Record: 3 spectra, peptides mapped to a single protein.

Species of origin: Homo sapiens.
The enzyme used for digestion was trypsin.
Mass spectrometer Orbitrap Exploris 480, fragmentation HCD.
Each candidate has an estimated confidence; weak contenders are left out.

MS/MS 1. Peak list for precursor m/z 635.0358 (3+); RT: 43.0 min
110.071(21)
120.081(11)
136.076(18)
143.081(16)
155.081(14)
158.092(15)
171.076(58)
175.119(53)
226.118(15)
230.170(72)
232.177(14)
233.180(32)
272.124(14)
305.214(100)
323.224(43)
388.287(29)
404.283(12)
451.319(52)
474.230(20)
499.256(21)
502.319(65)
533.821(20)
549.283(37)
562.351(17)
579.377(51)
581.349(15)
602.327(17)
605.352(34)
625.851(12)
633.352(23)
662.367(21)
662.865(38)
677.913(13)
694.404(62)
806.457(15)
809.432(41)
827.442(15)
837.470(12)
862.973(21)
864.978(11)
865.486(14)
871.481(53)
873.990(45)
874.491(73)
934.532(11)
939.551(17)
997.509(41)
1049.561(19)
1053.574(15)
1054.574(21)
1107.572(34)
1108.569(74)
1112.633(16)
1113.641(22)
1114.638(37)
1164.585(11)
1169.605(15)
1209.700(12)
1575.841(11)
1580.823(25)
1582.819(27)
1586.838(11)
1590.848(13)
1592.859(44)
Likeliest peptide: [+304.2071]-EDLK[+304.2071]DDQK[+304.2071]
Certainty: firm, 99%
Runners-up: none close
Fragment matches: 305.214 [cleaved tag] | 451.319 [y1] | 549.283 [b2] | 562.351 [y2-NH3] | 579.377 [y2] | 605.352 [b5 2+] | 662.367 [b3] | 662.865 [b6 2+] | 677.913 [y6 2+] | 694.404 [y3] | 809.432 [y4] | 1209.700 [b5]

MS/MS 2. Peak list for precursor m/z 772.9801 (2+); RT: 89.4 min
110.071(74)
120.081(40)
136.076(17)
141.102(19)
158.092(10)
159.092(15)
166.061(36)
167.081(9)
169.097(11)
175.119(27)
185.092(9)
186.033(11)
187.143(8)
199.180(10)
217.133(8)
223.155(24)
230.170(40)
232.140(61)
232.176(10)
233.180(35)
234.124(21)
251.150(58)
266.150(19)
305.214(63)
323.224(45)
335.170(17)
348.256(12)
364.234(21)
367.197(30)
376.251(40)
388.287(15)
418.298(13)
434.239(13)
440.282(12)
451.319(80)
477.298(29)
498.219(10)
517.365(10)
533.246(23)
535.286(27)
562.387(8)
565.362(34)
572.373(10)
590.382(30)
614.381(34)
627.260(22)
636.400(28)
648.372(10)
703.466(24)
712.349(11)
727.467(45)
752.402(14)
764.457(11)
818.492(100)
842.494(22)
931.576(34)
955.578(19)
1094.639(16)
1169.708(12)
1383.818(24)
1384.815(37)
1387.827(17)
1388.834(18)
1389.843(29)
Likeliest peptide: [+304.2071]-ATLLDIYK[+304.2071]
Certainty: firm, 99%
Runners-up: none close
Fragment matches: 136.076 [imm Y] | 305.214 [cleaved tag] | 348.256 [a1] | 376.251 [b1] | 451.319 [y1] | 477.298 [b2] | 562.387 [a3] | 572.373 [b3-H2O] | 590.382 [b3] | 614.381 [y2] | 703.466 [b4] | 727.467 [y3] | 818.492 [b5] | 842.494 [y4] | 931.576 [b6] | 955.578 [y5] | 1094.639 [b7] | 1169.708 [y7]

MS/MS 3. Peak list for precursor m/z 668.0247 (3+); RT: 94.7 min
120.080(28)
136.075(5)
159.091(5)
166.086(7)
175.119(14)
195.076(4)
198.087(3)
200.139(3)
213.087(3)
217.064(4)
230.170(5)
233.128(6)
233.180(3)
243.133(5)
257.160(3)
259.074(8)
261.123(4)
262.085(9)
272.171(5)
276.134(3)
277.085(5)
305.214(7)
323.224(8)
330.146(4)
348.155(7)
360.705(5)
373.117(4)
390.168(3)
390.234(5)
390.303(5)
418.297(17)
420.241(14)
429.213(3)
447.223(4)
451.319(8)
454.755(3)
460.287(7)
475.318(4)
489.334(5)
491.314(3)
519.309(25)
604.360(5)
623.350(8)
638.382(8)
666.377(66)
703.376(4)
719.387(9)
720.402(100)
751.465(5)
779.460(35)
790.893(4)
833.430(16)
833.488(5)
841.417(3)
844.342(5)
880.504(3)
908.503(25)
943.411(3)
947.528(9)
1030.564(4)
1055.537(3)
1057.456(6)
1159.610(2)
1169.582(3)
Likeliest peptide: [+304.2071]-DVFLEM[+15.9949]NIPYSVVR
Certainty: firm, 99%
Runners-up: none close
Fragment matches: 120.080 [imm F] | 136.075 [imm Y] | 175.119 [y1] | 233.128 [PY-CO internal] | 243.133 [LE internal] | 257.160 [y2-NH3] | 259.074 [EM[+15.9949]-H2O internal] | 261.123 [PY internal] | 262.085 [M[+15.9949]N internal] | 277.085 [EM[+15.9949] internal] | 305.214 [cleaved tag] | 330.146 [PYS-H2O internal] | 348.155 [PYS internal] | 360.705 [y6 2+] | 390.168 [LEM[+15.9949] internal] | 420.241 [b1] | 447.223 [PYSV internal] | 460.287 [y4] | 491.314 [a2] | 519.309 [b2] | 623.350 [y5] | 638.382 [a3] | 666.377 [b3] | 703.376 [y6-NH3] | 720.402 [y6] | 751.465 [a4] | 779.460 [b4] | 833.488 [y7] | 880.504 [a5] | 908.503 [b5] | 947.528 [y8] | 1030.564 [y9-CH4SO] | 1055.537 [b6] | 1159.610 [y10-CH4SO] | 1169.582 [b7]

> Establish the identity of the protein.
Complement C5 (C5, P01031).